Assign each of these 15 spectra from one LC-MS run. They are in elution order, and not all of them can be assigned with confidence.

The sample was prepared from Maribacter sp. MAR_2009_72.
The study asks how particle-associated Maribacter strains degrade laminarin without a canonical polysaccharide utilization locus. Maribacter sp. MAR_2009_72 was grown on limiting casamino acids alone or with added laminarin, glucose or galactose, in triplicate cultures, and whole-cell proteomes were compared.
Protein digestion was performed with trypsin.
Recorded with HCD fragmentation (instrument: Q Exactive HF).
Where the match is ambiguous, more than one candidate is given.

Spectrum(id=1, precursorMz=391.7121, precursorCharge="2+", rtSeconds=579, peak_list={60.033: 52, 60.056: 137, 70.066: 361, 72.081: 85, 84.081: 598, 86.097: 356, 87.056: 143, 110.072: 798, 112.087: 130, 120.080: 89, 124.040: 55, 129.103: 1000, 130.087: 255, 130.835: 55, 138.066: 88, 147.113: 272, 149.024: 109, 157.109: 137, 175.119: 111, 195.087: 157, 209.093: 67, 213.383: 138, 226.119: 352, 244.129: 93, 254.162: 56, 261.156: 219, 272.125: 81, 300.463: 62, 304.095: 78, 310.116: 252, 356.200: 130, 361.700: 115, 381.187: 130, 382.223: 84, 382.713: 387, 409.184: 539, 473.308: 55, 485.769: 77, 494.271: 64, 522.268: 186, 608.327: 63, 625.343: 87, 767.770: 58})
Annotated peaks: 129.10 is y1-H2O | 110.07 is imm H | 84.08 is imm K-NH3 | 409.18 is b4 | 86.10 is imm L/I | 147.11 is y1 | 130.09 is y1-NH3 | 310.12 is b3 | 261.16 is y2 | 522.27 is b5 | 195.09 is b2 | 87.06 is imm N | 381.19 is a4 | 244.13 is y2-NH3 | 72.08 is imm V | 272.13 is GDV internal | 494.27 is a5 | 473.31 is y4
Peptide call: HGDVLNK [confident, 99%]
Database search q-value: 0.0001 | Measured neutral mass: 781.410 Da

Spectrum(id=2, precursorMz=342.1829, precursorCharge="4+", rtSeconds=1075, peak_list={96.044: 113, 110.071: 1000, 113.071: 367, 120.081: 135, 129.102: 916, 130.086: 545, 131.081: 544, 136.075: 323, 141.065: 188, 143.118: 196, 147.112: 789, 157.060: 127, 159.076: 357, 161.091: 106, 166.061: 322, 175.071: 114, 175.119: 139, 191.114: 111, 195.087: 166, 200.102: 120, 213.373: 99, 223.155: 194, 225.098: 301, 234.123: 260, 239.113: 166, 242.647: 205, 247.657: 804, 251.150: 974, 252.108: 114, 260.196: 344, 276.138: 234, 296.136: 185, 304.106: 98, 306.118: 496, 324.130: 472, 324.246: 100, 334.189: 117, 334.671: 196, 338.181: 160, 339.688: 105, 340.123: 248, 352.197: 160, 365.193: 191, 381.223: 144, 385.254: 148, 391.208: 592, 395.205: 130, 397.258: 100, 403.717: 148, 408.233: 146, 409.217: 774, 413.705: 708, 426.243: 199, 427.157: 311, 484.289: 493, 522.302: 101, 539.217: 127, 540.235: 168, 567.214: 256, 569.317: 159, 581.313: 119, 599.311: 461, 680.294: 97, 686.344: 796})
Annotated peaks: 110.07 is imm H | 251.15 is b2 | 129.10 is y1-H2O | 686.34 is y6 | 147.11 is y1 | 409.22 is b4 | 413.71 is y8-H2O²⁺ | 391.21 is b4-H2O | 130.09 is y1-NH3 | 131.08 is TG-CO internal | 484.29 is y4 | 599.31 is y5 | 159.08 is TG internal | 260.20 is y2 | 427.16 is SDSH internal | 225.10 is SH internal | 340.12 is DSH internal | 242.65 is y4²⁺ | 334.67 is y6-H2O²⁺ | 223.16 is a2 | 141.07 is TG-H2O internal | 296.14 is HTG internal | 239.11 is HT internal | 352.20 is b3 | 338.18 is SHI internal | 381.22 is a4 | 334.19 is b3-H2O | 522.30 is b5 | 397.26 is y3
Peptide call: IHTGIGTSDSHIK [confident, 99%]
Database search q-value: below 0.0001 | Measured neutral mass: 1364.702 Da

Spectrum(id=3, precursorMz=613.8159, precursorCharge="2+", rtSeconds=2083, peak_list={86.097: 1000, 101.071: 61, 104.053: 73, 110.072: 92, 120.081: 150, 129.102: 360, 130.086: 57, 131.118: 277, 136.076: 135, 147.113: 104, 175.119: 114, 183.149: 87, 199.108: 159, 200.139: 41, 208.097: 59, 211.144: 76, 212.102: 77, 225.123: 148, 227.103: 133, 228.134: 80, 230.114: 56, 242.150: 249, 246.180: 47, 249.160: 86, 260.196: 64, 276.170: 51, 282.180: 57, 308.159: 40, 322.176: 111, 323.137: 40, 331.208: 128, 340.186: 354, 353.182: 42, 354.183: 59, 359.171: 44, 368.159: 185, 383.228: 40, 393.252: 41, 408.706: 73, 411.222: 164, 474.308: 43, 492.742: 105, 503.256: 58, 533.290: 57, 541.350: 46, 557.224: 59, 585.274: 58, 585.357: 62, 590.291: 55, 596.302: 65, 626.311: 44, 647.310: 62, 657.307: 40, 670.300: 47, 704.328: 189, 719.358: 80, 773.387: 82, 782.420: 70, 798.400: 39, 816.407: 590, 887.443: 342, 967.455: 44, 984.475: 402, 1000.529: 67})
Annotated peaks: 86.10 is imm L/I | 816.41 is y8 | 129.10 is y1-H2O | 340.19 is b3 | 887.44 is y9 | 411.22 is b4 | 199.11 is a2 | 227.10 is b2 | 322.18 is b3-H2O | 147.11 is y1 | 183.15 is PI-CO internal | 719.36 is y7 | 211.14 is PI internal | 408.71 is y8²⁺ | 1000.53 is y10 | 260.20 is y2 | 282.18 is PIA internal | 533.29 is y5 | 130.09 is y1-NH3 | 383.23 is a4 | 798.40 is y8-H2O
Peptide call: EPIAPGESGELK [confident, 99%]
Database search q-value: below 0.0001 | Measured neutral mass: 1225.617 Da

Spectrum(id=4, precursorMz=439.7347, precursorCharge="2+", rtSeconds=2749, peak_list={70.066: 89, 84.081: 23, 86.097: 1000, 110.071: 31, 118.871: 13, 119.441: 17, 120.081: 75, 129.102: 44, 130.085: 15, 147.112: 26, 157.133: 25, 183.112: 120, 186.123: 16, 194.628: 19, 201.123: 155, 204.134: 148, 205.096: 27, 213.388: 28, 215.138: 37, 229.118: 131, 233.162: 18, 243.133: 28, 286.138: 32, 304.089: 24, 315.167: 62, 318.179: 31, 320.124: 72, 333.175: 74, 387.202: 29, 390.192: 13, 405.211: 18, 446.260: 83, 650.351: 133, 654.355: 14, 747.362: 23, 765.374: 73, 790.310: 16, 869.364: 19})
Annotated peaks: 86.10 is imm L/I | 201.12 is a2 | 204.13 is y2 | 650.35 is y6 | 229.12 is b2 | 446.26 is y4 | 120.08 is imm F | 333.18 is y3 | 765.37 is y7 | 320.12 is DGF internal | 315.17 is y3-H2O | 129.10 is y1-H2O | 215.14 is LE-CO internal | 286.14 is b3 | 318.18 is GFL internal | 243.13 is LE internal | 205.10 is GF internal | 147.11 is y1 | 84.08 is imm K-NH3 | 747.36 is y7-H2O | 186.12 is y2-H2O | 130.09 is y1-NH3
Peptide call: LDGFLEGK [confident, 99%]
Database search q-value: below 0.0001 | Measured neutral mass: 877.455 Da

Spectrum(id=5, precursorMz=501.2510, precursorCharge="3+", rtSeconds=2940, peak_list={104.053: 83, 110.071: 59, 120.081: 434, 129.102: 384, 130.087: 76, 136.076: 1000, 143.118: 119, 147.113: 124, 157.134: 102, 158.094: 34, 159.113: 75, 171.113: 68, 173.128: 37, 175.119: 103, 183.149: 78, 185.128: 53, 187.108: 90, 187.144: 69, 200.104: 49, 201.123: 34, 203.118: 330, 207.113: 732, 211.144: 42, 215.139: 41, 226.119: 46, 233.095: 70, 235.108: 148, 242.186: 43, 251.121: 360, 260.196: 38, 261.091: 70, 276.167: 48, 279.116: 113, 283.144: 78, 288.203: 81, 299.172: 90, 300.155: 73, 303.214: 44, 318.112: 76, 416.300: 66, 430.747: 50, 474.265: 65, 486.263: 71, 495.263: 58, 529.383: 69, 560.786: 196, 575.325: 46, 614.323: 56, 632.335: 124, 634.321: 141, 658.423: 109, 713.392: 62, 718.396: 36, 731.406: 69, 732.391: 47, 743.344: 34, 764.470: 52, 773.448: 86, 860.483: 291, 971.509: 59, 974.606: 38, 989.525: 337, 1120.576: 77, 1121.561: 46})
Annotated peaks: 136.08 is imm Y | 207.11 is a2 | 120.08 is imm F | 129.10 is y1-H2O | 251.12 is FM-CO internal | 989.53 is y8 | 860.48 is y7 | 560.79 is y9²⁺ | 235.11 is b2 | 634.32 is y10²⁺ | 147.11 is y1 | 279.12 is FM internal | 658.42 is y5 | 773.45 is y6 | 104.05 is imm M | 1120.58 is y9 | 130.09 is y1-NH3 | 486.26 is y8-H2O²⁺ | 261.09 is ME internal | 233.10 is ME-CO internal | 529.38 is y4 | 416.30 is y3 | 971.51 is y8-H2O | 495.26 is y8²⁺ | 430.75 is y7²⁺ | 303.21 is y2
Peptide call: AYFMESDEILRK [confident, 99%]
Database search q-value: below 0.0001 | Measured neutral mass: 1500.731 Da

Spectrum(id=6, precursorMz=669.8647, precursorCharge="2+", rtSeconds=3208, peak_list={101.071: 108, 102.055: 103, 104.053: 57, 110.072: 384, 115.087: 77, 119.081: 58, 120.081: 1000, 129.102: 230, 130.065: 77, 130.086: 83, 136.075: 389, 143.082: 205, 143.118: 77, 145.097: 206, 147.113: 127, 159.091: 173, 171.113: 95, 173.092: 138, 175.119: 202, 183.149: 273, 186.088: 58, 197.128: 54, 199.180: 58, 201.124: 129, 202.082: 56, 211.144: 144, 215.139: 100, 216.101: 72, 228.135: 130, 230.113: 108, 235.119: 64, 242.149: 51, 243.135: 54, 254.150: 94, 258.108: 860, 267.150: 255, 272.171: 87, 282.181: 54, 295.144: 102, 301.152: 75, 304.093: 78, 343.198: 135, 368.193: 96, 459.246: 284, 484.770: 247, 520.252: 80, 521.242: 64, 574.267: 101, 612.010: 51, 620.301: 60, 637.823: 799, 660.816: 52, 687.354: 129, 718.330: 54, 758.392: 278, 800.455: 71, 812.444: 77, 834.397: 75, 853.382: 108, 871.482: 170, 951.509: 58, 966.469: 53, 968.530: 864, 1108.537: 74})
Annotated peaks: 120.08 is imm F | 968.53 is y8 | 258.11 is b3 | 110.07 is imm H | 459.25 is y3 | 758.39 is y6 | 183.15 is LP-CO internal | 484.77 is y8²⁺ | 143.08 is b2 | 175.12 is y1 | 871.48 is y7 | 211.14 is LP internal | 687.35 is y5 | 230.11 is a3 | 574.27 is y4 | 115.09 is a2 | 951.51 is y8-NH3 | 282.18 is PLA internal
Peptide call: AADLPLAIDHFR [confident, 99%]
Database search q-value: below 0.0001 | Measured neutral mass: 1337.715 Da
Further peaks fit a co-eluting peptide: TQAALFEAMAER, charge 2, m/z 669.33; its peaks: 301.15 is b3 | 853.38 is y7 | 966.47 is y8 | 1108.54 is y10

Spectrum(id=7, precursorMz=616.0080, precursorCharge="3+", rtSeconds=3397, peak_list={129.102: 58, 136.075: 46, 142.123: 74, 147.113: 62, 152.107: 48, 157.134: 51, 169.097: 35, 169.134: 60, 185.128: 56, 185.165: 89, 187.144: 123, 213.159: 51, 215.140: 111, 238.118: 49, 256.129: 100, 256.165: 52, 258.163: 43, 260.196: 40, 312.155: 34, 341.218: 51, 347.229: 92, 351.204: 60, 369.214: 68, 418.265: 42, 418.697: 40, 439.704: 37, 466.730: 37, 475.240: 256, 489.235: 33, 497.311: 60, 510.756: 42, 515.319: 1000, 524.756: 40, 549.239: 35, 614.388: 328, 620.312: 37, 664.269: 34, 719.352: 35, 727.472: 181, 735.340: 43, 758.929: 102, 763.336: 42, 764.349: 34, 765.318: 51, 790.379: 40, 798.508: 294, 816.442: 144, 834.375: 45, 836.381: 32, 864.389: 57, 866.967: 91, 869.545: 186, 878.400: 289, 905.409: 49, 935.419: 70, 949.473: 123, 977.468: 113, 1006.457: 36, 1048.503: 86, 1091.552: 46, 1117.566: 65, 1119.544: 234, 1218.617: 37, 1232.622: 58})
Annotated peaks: 515.32 is y5 | 614.39 is y6 | 798.51 is y8 | 878.40 is b7 | 1119.54 is b10 | 869.55 is y9 | 727.47 is y7 | 816.44 is y15²⁺ | 949.47 is a8 | 187.14 is a2 | 977.47 is b8 | 215.14 is b2 | 758.93 is y14²⁺ | 256.13 is PAS internal | 347.23 is y3 | 866.97 is y16²⁺ | 185.17 is IV-CO internal | 1048.50 is b9 | 369.21 is PASL internal | 147.11 is y1 | 497.31 is y5-H2O | 129.10 is y1-H2O | 1232.62 is b11 | 185.13 is AI internal | 256.17 is AAI internal | 213.16 is IV internal | 157.13 is AI-CO internal | 238.12 is PAS-H2O internal | 136.08 is imm Y | 1091.55 is a10 | 258.16 is y5²⁺ | 418.27 is y4 | 524.76 is b9²⁺ | 260.20 is y2 | 439.70 is b7²⁺ | 549.24 is YRDN internal | 169.10 is PA internal | 312.16 is b3-H2O | 489.24 is b8²⁺
Peptide call: LTDYRDNVAAIVPASLK [confident, 99%]
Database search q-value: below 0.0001 | Measured neutral mass: 1845.002 Da

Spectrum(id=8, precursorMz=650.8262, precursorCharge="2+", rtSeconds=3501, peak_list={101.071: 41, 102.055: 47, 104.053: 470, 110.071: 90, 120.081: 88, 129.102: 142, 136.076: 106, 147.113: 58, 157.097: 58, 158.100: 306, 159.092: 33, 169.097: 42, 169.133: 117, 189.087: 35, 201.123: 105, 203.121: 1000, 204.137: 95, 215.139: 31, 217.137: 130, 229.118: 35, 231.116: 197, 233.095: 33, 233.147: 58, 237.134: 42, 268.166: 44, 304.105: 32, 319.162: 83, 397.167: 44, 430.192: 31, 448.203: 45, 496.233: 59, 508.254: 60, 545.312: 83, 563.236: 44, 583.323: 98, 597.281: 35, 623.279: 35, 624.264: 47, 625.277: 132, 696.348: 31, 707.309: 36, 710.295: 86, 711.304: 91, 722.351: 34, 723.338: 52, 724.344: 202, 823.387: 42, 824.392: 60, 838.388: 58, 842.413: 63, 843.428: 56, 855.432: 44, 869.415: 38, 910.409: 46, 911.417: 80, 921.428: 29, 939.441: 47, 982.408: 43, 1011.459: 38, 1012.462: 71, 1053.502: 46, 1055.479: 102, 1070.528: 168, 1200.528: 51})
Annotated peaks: 203.12 is a2 | 104.05 is imm M | 231.12 is b2 | 1070.53 is y9 | 583.32 is y5 | 110.07 is imm H | 842.41 is y7 | 824.39 is y7-H2O | 496.23 is MQHV internal | 233.15 is y2 | 1053.50 is y9-NH3 | 397.17 is MQH internal | 101.07 is imm Q | 215.14 is y2-H2O
Peptide call: MVDLMQHVNTL [probable, 90%]
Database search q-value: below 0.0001 | Measured neutral mass: 1299.638 Da

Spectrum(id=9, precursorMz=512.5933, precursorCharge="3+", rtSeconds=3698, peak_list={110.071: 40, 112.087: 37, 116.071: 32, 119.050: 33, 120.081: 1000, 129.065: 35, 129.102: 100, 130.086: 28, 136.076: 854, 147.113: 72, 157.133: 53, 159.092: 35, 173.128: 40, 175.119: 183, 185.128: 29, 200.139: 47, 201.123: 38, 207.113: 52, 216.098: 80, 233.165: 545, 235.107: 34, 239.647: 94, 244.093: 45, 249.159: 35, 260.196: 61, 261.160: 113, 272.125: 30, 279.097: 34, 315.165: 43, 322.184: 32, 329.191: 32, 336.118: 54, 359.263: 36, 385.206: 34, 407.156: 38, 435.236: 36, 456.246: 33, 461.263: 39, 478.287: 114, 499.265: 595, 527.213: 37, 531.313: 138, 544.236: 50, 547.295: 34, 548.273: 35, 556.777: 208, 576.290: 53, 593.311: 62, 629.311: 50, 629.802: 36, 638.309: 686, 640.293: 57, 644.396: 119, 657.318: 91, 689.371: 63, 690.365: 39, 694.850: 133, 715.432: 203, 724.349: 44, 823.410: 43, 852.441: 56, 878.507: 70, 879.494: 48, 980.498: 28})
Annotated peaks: 120.08 is imm F | 136.08 is imm Y | 638.31 is y10²⁺ | 499.27 is y8²⁺ | 233.17 is a2 | 556.78 is y9²⁺ | 175.12 is y1 | 694.85 is y11²⁺ | 478.29 is y3 | 261.16 is b2 | 239.65 is y3²⁺ | 689.37 is y5-NH3 | 593.31 is y4 | 852.44 is y6-NH3 | 336.12 is YDG internal | 576.29 is y4-NH3 | 207.11 is AY-CO internal | 629.31 is y10-H2O²⁺ | 244.09 is DGA internal | 461.26 is y3-NH3 | 407.16 is YDGA internal | 112.09 is imm R-NH3 | 435.24 is y6²⁺ | 629.80 is y10-NH3²⁺ | 129.07 is GA internal | 279.10 is YD internal | 235.11 is AY internal | 980.50 is y8-NH3
Peptide call: FLYDGAYLDFRR [confident, 99%]
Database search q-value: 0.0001 | Measured neutral mass: 1534.758 Da
Further peaks fit a co-eluting peptide: TNVDNIYAIGDVIK, charge 3, m/z 512.28; its peaks: 147.11 is y1 | 216.10 is b2 | 260.20 is y2 | 315.17 is b3 | 359.26 is y3 | 531.31 is y5 | 544.24 is b5 | 644.40 is y6 | 657.32 is b6 | 715.43 is y7

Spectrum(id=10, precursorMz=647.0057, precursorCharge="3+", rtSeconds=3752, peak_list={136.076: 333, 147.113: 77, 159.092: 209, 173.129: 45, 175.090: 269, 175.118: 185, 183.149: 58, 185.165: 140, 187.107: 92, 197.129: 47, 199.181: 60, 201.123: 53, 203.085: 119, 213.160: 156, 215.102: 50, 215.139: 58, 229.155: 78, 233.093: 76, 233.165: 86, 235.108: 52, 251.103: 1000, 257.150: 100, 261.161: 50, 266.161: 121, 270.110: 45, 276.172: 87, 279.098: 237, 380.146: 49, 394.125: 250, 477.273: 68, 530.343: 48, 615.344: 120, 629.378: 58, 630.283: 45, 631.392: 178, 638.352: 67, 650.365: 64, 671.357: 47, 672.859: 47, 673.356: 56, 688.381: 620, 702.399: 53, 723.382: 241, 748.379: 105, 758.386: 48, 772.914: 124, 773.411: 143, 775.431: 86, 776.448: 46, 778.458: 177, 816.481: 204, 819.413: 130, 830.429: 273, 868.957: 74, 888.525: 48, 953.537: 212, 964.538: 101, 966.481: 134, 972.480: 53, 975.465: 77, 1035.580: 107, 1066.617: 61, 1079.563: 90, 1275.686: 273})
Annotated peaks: 1275.69 is y10 | 175.09 is a2 | 159.09 is imm W | 631.39 is y5 | 778.46 is y6 | 203.09 is b2 | 964.54 is y7 | 975.47 is b9 | 147.11 is y1 | 868.96 is y14²⁺ | 638.35 is y10²⁺ | 702.40 is y11²⁺ | 530.34 is y4
Peptide call: AMADFKPDVWFTNLRK [probable, 90%]
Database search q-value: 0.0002 | Measured neutral mass: 1937.995 Da

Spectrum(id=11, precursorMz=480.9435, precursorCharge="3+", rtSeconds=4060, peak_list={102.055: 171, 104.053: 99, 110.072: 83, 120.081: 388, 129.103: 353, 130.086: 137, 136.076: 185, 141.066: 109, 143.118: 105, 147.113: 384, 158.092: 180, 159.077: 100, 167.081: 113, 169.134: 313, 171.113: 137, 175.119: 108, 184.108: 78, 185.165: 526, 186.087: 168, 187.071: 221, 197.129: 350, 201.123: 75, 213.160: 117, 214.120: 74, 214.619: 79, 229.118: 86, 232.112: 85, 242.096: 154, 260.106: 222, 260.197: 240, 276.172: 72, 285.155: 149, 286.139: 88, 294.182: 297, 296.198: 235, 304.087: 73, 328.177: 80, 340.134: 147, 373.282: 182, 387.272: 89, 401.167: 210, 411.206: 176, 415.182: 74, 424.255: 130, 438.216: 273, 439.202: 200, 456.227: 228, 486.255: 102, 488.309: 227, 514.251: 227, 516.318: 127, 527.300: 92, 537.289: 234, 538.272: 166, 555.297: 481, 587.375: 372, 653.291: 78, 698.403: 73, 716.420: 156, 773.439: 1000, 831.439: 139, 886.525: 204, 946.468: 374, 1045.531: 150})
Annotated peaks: 773.44 is y7 | 185.17 is VL-CO internal | 555.30 is b5 | 147.11 is y1 | 587.38 is y5 | 129.10 is y1-H2O | 197.13 is PV internal | 169.13 is PV-CO internal | 438.22 is b4-H2O | 260.20 is y2 | 296.20 is PVV internal | 537.29 is b5-H2O | 456.23 is b4 | 488.31 is y4 | 260.11 is b2 | 187.07 is GE internal | 401.17 is GEVD internal | 886.53 is y8 | 439.20 is b4-NH3 | 373.28 is y3 | 102.06 is imm E | 538.27 is b5-NH3 | 716.42 is y6 | 242.10 is b2-H2O | 340.13 is b3-NH3 | 130.09 is y1-NH3 | 171.11 is LG internal | 213.16 is VL internal | 143.12 is LG-CO internal | 159.08 is GE-CO internal | 104.05 is imm M | 527.30 is a5 | 286.14 is GEV internal | 229.12 is EV internal | 232.11 is a2 | 201.12 is EV-CO internal | 698.40 is y6-H2O
Peptide call: QMPVVLGEVDILK [confident, 99%]
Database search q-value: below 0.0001 | Measured neutral mass: 1439.809 Da

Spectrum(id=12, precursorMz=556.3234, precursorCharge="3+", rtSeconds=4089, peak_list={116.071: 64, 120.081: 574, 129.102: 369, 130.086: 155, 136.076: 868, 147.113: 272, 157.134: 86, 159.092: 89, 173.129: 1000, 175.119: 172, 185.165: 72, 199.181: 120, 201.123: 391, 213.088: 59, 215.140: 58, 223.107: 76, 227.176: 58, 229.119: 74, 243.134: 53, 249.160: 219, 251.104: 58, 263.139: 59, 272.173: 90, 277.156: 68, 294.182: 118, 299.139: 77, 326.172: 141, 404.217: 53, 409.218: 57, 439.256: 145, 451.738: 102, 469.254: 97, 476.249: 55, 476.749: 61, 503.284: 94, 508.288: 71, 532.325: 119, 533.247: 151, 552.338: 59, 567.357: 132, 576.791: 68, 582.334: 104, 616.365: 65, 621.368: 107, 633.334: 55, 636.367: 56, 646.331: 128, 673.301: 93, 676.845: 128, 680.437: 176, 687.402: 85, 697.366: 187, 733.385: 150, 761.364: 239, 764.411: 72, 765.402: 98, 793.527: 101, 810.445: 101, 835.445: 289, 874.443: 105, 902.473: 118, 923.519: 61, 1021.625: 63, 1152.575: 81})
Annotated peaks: 761.36 is y6 | 697.37 is y6-CH4SO | 680.44 is b6 | 175.12 is y1 | 533.25 is y4 | 567.36 is b5 | 646.33 is y5 | 874.44 is y7 | 582.33 is y5-CH4SO | 810.45 is y7-CH4SO | 793.53 is b7 | 469.25 is y4-CH4SO | 272.17 is y2 | 616.37 is b11-NH3²⁺ | 1021.63 is b9
Peptide call: KLPDIILLDLNM[+15.9949]PR [confident, 99%]
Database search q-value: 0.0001 | Measured neutral mass: 1665.948 Da

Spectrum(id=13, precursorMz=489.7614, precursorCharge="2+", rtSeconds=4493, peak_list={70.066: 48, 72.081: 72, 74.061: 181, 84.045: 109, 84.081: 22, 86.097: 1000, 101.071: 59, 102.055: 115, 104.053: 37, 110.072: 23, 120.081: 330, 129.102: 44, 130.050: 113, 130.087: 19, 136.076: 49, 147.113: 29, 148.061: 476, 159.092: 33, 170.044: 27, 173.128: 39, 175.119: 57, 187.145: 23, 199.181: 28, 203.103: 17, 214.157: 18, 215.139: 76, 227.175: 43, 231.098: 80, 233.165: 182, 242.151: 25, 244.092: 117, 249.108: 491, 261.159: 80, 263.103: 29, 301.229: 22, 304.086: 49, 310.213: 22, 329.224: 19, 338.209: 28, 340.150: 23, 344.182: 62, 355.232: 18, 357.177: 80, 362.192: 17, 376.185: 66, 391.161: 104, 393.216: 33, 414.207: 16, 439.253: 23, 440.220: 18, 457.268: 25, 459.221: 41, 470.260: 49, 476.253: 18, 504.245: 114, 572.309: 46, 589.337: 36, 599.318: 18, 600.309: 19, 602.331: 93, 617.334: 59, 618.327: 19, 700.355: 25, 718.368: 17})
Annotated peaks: 86.10 is imm L/I | 249.11 is y2 | 148.06 is y1 | 120.08 is imm F | 233.17 is a2 | 74.06 is imm T | 244.09 is DQ internal | 102.06 is imm E | 504.25 is b4 | 130.05 is y1-H2O | 84.05 is imm E-H2O | 391.16 is FDQ internal | 261.16 is b2 | 357.18 is DQL internal | 231.10 is y2-H2O | 215.14 is LT internal | 376.19 is b3 | 344.18 is y3-H2O | 617.33 is b5 | 101.07 is imm Q | 470.26 is DQLL internal | 227.18 is LL internal | 589.34 is a5 | 263.10 is FD internal | 199.18 is LL-CO internal | 700.36 is y6-H2O | 242.15 is QL internal | 457.27 is y4-H2O | 187.15 is LT-CO internal | 600.31 is b5-NH3 | 355.23 is QLL internal | 599.32 is b5-H2O | 476.25 is a4 | 214.16 is QL-CO internal | 362.19 is y3 | 718.37 is y6
Peptide call: LFDQLLTE [confident, 99%]
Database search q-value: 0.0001 | Measured neutral mass: 977.508 Da

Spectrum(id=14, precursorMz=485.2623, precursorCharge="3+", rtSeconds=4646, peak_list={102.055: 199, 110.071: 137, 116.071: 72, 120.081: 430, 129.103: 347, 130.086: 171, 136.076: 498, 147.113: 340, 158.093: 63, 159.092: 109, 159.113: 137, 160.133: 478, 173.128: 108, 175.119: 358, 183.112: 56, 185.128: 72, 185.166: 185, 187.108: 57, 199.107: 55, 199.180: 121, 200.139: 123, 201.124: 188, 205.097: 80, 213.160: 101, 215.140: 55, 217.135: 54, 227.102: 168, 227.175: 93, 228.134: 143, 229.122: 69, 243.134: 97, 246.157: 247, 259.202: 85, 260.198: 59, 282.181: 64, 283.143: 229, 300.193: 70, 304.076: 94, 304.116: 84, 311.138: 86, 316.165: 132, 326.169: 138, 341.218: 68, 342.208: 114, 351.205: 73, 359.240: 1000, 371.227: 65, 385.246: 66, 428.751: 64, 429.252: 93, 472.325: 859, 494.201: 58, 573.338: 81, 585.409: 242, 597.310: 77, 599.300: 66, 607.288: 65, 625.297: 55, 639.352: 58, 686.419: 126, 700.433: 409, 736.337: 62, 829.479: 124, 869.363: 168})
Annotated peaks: 359.24 is y3 | 472.33 is y4 | 136.08 is imm Y | 120.08 is imm F | 700.43 is y6 | 175.12 is y1 | 246.16 is y2 | 585.41 is y5 | 283.14 is a2 | 102.06 is imm E | 201.12 is SL internal | 869.36 is b8 | 829.48 is y7 | 199.18 is LI-CO internal | 342.21 is y3-NH3 | 173.13 is SL-CO internal | 243.13 is LE internal | 227.18 is LI internal | 311.14 is b2 | 205.10 is FG internal | 185.13 is LA internal | 607.29 is b6-H2O | 158.09 is y1-NH3 | 736.34 is b7-H2O | 494.20 is b5-H2O | 183.11 is SL-H2O internal | 215.14 is LE-CO internal | 625.30 is b6
Peptide call: YFGGSLEDLILAR [likely, 70%]; else YFGGSLEDLIIAR [unlikely, 15%]; else YFGGSLEDLLLAR [unlikely, 15%]
The sequence fits with Ile and with Leu.
Measured neutral mass: 1452.765 Da

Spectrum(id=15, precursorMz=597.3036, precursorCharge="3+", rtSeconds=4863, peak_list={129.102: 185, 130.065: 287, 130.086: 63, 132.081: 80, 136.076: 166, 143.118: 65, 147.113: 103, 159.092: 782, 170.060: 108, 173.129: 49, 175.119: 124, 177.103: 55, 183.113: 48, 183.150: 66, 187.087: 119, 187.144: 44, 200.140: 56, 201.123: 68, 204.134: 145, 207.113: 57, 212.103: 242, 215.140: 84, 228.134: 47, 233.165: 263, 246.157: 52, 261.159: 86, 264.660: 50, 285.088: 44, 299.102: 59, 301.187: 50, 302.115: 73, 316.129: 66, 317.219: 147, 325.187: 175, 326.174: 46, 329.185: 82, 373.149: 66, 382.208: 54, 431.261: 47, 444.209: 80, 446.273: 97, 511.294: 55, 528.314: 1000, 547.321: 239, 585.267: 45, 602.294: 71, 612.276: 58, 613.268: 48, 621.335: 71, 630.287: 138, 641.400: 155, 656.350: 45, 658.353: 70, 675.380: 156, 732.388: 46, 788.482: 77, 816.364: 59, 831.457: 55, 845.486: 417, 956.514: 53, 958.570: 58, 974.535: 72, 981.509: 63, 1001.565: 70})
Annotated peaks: 528.31 is y5 | 159.09 is imm W | 845.49 is y8 | 233.17 is FI-CO internal | 212.10 is PN internal | 129.10 is y1-H2O | 325.19 is IPN internal | 641.40 is y6 | 317.22 is y3 | 204.13 is y2 | 630.29 is b6 | 147.11 is y1 | 261.16 is FI internal | 302.12 is b2 | 974.54 is y9 | 602.29 is a6 | 373.15 is b3 | 316.13 is WE internal | 130.09 is y1-NH3 | 816.36 is b7 | 612.28 is b6-H2O | 200.14 is NI-CO internal | 511.29 is y5-NH3 | 382.21 is PNIG internal | 956.51 is y9-H2O | 264.66 is y5²⁺ | 228.13 is NI internal | 431.26 is y4
Peptide call: WDASGIWEGFIPNIGK [confident, 99%]
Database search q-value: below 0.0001 | Measured neutral mass: 1788.889 Da